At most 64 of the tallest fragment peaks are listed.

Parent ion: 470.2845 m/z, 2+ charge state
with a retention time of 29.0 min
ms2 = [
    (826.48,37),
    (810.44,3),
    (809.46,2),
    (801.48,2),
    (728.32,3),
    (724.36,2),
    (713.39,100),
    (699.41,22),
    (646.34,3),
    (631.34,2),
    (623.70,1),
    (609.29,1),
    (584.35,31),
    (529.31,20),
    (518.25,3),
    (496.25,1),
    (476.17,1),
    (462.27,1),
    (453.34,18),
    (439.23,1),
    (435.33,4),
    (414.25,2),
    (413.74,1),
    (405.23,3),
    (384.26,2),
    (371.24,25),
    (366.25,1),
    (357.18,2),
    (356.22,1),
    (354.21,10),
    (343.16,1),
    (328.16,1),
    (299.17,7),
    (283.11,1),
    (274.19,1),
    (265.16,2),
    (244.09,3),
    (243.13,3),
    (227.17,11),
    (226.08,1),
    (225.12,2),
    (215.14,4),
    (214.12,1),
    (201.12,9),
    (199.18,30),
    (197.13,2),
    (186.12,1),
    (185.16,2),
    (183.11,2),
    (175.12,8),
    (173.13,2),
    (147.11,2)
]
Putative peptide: ILENVPVR 0.99
Molecular formula: C42H74N12O12
Monoisotopic mass: 938.5549 Da
Error: -0.5 ppm
Matched intensity: 69%
Bonds covered: 6 of 7
Observed mass: 938.554 Da
Stretches of unproven order: N4-V5
Fragment assignments:
- 175.12: y1
- 186.12: internal NV-28
- 197.13: internal VP
- 199.18: a2
- 214.12: internal NV
- 215.14: internal LE-28
- 225.12: internal LE-18
- 226.08: internal EN-18
- 227.17: b2
- 243.13: internal LE
- 244.09: internal EN
- 274.19: y2
- 343.16: internal ENV
- 354.21: y3-17
- 357.18: internal LEN
- 371.24: y3
- 413.74: y7^2
- 584.35: y5
- 713.39: y6
- 809.46: y7-17
- 826.48: y7

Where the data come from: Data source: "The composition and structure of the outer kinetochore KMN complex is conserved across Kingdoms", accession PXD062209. Organism: Arabidopsis thaliana. Affinity purification coupled to mass spectrometry in Arabidopsis cell suspension cultures was used to define the composition of the outer kinetochore KMN complex in plants. DSN1, CSM1 (N- and C-terminal GSrhino fusions) and KNL1 (N-terminal fusion) served as baits, each purified in triplicate. Interactors were filtered against a large control AP-MS dataset of non-related baits. Sample details: material: cell suspension culture; extract: GSrhino affinity purification, on-bead digest. Peptides were produced with trypsin as the protease. Data were collected on Q Exactive.